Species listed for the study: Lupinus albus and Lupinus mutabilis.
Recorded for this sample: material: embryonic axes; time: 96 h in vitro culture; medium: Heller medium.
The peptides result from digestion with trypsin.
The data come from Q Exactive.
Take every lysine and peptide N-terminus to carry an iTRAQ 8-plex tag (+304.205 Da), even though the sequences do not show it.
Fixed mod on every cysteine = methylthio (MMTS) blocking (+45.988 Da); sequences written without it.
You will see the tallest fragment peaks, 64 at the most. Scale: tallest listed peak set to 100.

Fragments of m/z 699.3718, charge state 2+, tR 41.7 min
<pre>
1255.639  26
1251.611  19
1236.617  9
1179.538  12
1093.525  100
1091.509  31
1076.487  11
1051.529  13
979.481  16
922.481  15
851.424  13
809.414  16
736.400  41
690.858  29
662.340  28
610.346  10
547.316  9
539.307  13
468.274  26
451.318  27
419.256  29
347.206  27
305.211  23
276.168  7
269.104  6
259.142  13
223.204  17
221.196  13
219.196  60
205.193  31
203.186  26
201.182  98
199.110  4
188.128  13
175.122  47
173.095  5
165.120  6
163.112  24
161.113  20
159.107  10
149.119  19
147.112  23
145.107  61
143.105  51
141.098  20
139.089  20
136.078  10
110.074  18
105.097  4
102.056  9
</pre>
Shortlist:
  NQDFIEATR (secure, 99%)
Modified residues: only the fixed ones
Elemental formula: C53[13C]7H96N17[15N]O20
Theoretical neutral mass: 1396.7253 Da
Precursor neutral mass: 1396.729 Da
Order not fixed by the main ion series: none
Annotation: {"y1": 175.12, "y2": 276.17, "y3": 347.21, "y6": 736.40, "y7": 851.42, "y8": 979.48, "b1": 419.26, "b2": 547.32, "b3": 662.34, "b4": 809.41, "b5": 922.48, "b6": 1051.53, "y2-NH3": 259.14, "precursor-NH3++": 690.86, "immonium E": 102.06, "whole tag": 305.21}